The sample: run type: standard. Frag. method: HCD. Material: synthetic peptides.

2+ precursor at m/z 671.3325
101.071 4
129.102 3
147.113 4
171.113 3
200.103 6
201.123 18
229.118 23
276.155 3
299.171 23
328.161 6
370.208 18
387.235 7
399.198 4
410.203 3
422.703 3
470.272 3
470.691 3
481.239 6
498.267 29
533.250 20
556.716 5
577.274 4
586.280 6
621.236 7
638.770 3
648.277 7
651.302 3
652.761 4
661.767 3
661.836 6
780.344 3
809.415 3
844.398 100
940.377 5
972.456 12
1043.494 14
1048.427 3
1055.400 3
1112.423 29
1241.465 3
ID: VAQAQPVDPTC(cam)R
Assignment confidence: 99%
Next best: -
Modifications: carbamidomethylation on C11
Formula: C55H92N18O19S
Mass error: -0.2 ppm
Matched intensity: 66%
Backbone bonds with an ion: 6 of 11
Order taken from the database: V1-A2, P6-V7, P9-R12
Peak annotations:
101.07: imm Q
171.11: b2
200.10: int. AQ
299.17: b3
328.16: int. QAQ
370.21: b4
399.20: int. AQAQ
422.70: y7^2
470.27: a5
481.24: b5-NH3
498.27: b5
533.25: y4
577.27: y10-H2O^2
586.28: y10^2
648.28: y5
809.42: b8
844.40: y7
972.46: y8
1043.49: y9